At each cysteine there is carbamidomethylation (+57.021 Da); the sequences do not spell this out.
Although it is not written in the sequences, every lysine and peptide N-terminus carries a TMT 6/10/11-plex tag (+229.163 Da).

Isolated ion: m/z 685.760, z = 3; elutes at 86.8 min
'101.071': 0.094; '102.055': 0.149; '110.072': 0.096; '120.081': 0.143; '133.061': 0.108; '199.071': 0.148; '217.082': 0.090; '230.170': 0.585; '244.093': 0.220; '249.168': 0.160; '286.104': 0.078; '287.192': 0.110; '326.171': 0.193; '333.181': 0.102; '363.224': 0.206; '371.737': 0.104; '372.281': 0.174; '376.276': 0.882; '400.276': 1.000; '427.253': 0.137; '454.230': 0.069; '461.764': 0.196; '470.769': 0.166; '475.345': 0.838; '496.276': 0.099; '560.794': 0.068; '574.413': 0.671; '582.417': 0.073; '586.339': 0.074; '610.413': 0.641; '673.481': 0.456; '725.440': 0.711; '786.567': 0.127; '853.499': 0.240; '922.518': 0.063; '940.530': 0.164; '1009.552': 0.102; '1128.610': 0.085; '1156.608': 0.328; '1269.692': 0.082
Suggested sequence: GIPLDQSSELLVVVK
Probability correct: 90%
Next best: -
Mods: only the fixed ones | Calculated monoisotopic mass: 2054.2393 Da | Matched intensity: 83% | Backbone bonds with an ion: 12 of 14 | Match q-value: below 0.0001 | Species: Mus musculus | Residues the ladder does not order: P3-L4, S8-E9
Peak assignments:
m/z 400.276: b2
m/z 376.276: y1
m/z 475.345: y2
m/z 725.440: b5
m/z 574.413: y3
m/z 610.413: b4
m/z 230.170: cleaved tag
m/z 673.481: y4
m/z 1156.608: b9
m/z 853.499: b6
m/z 244.093: int. DQ
m/z 326.171: int. PLD
m/z 372.281: a2
m/z 940.530: b7
m/z 102.055: immonium E
m/z 199.071: int. SE-H2O
m/z 786.567: y5
m/z 287.192: b1
m/z 1009.552: b8-H2O
m/z 101.071: immonium Q
m/z 217.082: int. SE
m/z 1128.610: a9
m/z 1269.692: b10
m/z 582.417: a4
m/z 454.230: int. PLDQ
m/z 922.518: b7-H2O

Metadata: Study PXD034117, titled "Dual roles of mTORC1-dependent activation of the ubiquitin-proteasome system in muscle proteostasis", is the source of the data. Sample species: Mus musculus. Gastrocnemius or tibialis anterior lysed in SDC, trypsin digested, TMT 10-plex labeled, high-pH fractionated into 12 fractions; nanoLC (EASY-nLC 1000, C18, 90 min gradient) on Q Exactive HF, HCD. Sample details: material: skeletal muscle. Cleavage enzyme: trypsin. Tandem mass spectra were obtained on Q Exactive HF.